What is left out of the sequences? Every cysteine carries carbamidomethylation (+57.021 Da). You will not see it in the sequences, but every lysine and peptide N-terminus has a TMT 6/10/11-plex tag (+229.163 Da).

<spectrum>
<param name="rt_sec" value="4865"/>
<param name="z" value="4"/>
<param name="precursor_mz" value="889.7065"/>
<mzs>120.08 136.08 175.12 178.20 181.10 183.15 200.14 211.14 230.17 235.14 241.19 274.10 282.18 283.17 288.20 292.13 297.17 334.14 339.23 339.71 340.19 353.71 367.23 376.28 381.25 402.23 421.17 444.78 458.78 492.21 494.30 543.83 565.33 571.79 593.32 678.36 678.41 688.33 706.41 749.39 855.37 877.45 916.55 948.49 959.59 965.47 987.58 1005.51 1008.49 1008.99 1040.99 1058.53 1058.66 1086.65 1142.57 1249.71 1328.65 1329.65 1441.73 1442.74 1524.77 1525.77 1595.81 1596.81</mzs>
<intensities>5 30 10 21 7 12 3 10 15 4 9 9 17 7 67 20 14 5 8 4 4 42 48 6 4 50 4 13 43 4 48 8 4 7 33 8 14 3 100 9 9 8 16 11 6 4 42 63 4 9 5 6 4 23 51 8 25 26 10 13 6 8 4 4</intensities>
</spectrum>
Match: HPELPLAVYQVSGEFAM(ox)LWHGAQAGAFDLR, probability 99%
PTMs: oxidation on M17; Calculated monoisotopic mass: 3554.7972 Da; Error: -0.1 ppm; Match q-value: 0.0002; From protein: Delta-aminolevulinic acid dehydratase (Alad, P10518); Residues: 268-297; Species: Mus musculus; Observed mass: 3554.797 Da
Matched peaks: 175.12: y1 +R; 288.20: y2 +L; 678.36: y6; 749.39: y7 +A; 877.45: y8 +Q; 948.49: y9 +A; 1005.51: y10 +G; 1142.57: y11 +H; 571.79: y11++; 1328.65: y12 +W; 1441.73: y13 +L; 367.23: b1 +H; 593.32: b3 +PE; 297.17: b3++; 706.41: b4 +L; 353.71: b4++; 402.23: b5++ +P; 916.55: b6 +L; 458.78: b6++; 987.58: b7 +A; 494.30: b7++; 1086.65: b8 +V; 543.83: b8++; 1249.71: b9 +Y; 1524.77: y14-CH4SO; 1595.81: y15-CH4SO; 339.23: a1; 565.33: a3; 678.41: a4; 959.59: a7; 1058.66: a8; 183.15: int(LP-CO); 211.14: int(LP); 274.10: int(SGE); 282.18: int(PLA); 292.13: int(YQ); 334.14: int(GEF); 340.19: int(PEL); 381.25: int(PLAV); 421.17: int(SGEF); 120.08: immonium F; 136.08: immonium Y; 230.17: whole tag; 1329.65: y12 isotope; 1442.74: y13 isotope; 1525.77: y14-CH4SO isotope; 1596.81: y15-CH4SO isotope

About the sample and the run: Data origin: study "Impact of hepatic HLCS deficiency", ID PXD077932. Species of origin: Mus musculus. Liver lysed in 8 M urea/TEAB, digested with LysC and trypsin, TMT 10-plex labelled, basic pH reverse-phase fractionation into 24 fractions, each run 2 h on Easy nLC 1200 with Orbitrap Fusion Lumos, HCD MS2. Digest: trypsin. Run on Orbitrap Fusion Lumos, fragmented with HCD.